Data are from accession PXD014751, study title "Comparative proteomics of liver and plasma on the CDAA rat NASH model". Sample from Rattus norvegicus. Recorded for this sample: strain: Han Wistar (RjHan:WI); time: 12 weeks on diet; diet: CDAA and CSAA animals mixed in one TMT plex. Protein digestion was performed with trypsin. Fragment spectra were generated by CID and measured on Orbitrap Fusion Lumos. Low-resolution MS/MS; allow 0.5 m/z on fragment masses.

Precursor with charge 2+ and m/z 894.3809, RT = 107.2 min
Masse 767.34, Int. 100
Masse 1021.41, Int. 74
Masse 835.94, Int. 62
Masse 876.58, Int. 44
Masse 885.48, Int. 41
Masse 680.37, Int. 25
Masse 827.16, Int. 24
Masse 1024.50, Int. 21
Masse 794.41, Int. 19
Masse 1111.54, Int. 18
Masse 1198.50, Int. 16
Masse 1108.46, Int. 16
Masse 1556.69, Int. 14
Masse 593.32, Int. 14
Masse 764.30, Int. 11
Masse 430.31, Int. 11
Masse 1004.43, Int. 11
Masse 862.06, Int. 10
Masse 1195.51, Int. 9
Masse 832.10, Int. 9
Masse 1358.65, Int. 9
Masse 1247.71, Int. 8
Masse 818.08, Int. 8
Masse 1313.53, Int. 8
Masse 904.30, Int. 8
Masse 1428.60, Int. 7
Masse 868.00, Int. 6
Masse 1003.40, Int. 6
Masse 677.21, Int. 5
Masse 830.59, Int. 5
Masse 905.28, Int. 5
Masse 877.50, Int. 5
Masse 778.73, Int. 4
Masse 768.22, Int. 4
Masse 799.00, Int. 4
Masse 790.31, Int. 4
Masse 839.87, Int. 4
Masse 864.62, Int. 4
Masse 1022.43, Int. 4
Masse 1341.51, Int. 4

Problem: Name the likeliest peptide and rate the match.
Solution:
1. (tmt)-AEYSSPC(cam)SSDDQNV	confident, 99%

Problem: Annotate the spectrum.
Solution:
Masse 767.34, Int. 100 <b(5)>
Masse 1021.41, Int. 74 <y(9)>
Masse 835.94, Int. 62 <none>
Masse 876.58, Int. 44 <none>
Masse 885.48, Int. 41 <precursor-H2O 2+>
Masse 680.37, Int. 25 <b(4)>
Masse 827.16, Int. 24 <none>
Masse 1024.50, Int. 21 <b(7)>
Masse 794.41, Int. 19 <none>
Masse 1111.54, Int. 18 <b(8)>
Masse 1198.50, Int. 16 <b(9)>
Masse 1108.46, Int. 16 <y(10)>
Masse 1556.69, Int. 14 <b(12)>
Masse 593.32, Int. 14 <b(3)>
Masse 764.30, Int. 11 <y(7)>
Masse 430.31, Int. 11 <b(2)>
Masse 1004.43, Int. 11 <y(9)-NH3>
Masse 862.06, Int. 10 <none>
Masse 1195.51, Int. 9 <y(11)>
Masse 832.10, Int. 9 <none>
Masse 1358.65, Int. 9 <y(12)>
Masse 1247.71, Int. 8 <none>
Masse 818.08, Int. 8 <none>
Masse 1313.53, Int. 8 <b(10)>
Masse 904.30, Int. 8 <none>
Masse 1428.60, Int. 7 <b(11)>
Masse 868.00, Int. 6 <none>
Masse 1003.40, Int. 6 <y(9)-H2O>
Masse 677.21, Int. 5 <y(6)>
Masse 830.59, Int. 5 <none>
Masse 905.28, Int. 5 <none>
Masse 877.50, Int. 5 <none>
Masse 778.73, Int. 4 <none>
Masse 768.22, Int. 4 <b(5) M+1>
Masse 799.00, Int. 4 <none>
Masse 790.31, Int. 4 <none>
Masse 839.87, Int. 4 <none>
Masse 864.62, Int. 4 <b(6)>
Masse 1022.43, Int. 4 <y(9) M+1>
Masse 1341.51, Int. 4 <y(12)-NH3>

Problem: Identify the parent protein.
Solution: Alpha-1-inhibitor 3 (A1i3, P14046), residues 1464 to 1477; it is shared, with other genes numbering 1.

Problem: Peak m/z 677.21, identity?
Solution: At m/z 677.21 the ion is y(6), which denotes the last 6 residues (SDDQNV), charge 1+.

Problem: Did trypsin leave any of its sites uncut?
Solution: The peptide contains none.